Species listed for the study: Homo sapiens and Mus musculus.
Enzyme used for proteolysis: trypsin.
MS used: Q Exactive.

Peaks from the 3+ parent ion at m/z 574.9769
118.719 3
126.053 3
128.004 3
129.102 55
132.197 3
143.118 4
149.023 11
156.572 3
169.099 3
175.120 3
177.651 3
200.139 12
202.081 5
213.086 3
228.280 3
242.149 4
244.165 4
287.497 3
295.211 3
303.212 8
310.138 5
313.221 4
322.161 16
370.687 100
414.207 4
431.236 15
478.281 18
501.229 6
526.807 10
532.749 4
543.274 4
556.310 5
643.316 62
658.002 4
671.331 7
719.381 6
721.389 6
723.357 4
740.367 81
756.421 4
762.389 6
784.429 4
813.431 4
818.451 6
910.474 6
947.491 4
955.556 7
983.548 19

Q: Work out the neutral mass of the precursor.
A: 1721.909 Da, calculated as (m/z − 1.00728) × 3.

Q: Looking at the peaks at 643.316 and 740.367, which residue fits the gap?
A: The peaks are 97.051 apart, matching proline (P) with residue mass 97.053.

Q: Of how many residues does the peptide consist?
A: 15 residues in total.

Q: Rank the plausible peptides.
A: AKIQDKEGIPPDQQR
Reliability: 0.99

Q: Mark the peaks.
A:
y(1): 175.120
b(2): 200.139
int(PD): 213.086
int(IQ): 242.149
b(3)-H2O: 295.211
int(PPD): 310.138
b(3): 313.221
y(5)++: 322.161
y(6)++: 370.687
y(3)-NH3: 414.207
y(3): 431.236
int(QDKE): 501.229
b(5): 556.310
y(5): 643.316
y(6): 740.367
y(13)++: 762.389
y(8): 910.474
a(9): 955.556
b(9): 983.548

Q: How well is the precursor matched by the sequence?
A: The error is +1.6 ppm, given a calculated m/z of 574.9760.

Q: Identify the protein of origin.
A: Ubiquitin-ribosomal protein eL40 fusion protein (UBA52, P62987, Homo sapiens), residues 28 to 42 (shared; other genes: 9).